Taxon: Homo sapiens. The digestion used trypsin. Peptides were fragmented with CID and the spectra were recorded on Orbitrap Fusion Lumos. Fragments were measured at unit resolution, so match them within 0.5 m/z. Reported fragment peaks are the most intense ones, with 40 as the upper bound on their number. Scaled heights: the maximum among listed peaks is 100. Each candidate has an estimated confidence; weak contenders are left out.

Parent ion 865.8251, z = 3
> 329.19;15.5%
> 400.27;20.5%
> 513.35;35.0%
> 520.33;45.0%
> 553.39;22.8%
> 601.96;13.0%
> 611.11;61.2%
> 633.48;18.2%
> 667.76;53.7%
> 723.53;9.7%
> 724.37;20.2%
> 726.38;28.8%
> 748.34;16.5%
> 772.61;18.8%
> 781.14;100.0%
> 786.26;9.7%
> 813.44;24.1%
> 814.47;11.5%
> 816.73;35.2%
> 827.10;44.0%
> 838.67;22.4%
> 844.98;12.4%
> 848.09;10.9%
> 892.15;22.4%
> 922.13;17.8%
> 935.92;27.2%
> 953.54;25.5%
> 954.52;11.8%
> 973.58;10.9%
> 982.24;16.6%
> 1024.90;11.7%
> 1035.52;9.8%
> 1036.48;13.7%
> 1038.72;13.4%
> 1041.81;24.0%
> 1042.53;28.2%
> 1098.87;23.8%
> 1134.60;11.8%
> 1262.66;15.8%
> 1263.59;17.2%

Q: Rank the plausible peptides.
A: (tmt)-VALNVSC(triox)ANLLDK(tmt)DIGSK(tmt) (high)

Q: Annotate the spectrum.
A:
y3	520.33
y4	633.48
y5	748.34
y6^2	553.39
y7^2	611.11
y8^2	667.76
y9^2	724.37
y10^2	781.14
y11^2	816.73
y12^2	892.15
y13^2	935.92
y15^2	1042.53
y16^2	1098.87
y17^2	1134.60
b1	329.19
b2	400.27
b3	513.35
b5	726.38
b6	813.44
b8	1035.52
b10	1262.66
b14^2	982.24
b15^2	1038.72
b6 13C	814.47

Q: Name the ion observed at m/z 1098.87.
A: You are looking at y16^2 at m/z 1098.87, which corresponds to the last 16 residues (LNVSCANLLDKDIGSK), charge 2+.

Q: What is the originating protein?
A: Copine-3 (CPNE3, O75131), residues 9 to 26.

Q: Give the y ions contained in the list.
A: y3, y4, y5, y6, y7, y8, y9, y10, y11, y12, y13, y15, y16 and y17.

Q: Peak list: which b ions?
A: b1, b2, b3, b5, b6, b8, b10, b14 and b15.